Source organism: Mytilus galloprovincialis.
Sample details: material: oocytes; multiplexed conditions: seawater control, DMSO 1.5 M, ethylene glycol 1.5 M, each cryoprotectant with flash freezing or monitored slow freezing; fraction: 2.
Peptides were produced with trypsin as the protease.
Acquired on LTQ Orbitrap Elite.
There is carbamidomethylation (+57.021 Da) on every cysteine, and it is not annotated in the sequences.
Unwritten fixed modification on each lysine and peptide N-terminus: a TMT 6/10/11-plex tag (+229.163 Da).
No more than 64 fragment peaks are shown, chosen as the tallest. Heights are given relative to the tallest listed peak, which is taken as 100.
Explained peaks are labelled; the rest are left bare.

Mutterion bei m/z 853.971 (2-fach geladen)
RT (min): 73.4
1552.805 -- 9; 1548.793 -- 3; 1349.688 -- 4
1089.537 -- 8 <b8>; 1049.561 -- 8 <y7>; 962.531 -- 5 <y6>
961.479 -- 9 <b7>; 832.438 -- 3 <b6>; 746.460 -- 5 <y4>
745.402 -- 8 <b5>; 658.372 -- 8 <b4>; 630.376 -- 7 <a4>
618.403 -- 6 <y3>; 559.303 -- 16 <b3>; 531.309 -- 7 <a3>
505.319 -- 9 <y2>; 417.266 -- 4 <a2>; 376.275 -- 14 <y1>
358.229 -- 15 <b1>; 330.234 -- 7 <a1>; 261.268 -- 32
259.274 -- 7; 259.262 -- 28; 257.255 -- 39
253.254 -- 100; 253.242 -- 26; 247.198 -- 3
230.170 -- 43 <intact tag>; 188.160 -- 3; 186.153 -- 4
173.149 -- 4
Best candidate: QSNVSSEQIEK
Estimated confidence: almost certain, 99%
Chemical formula: C66[13C]8H125N17[15N]2O26
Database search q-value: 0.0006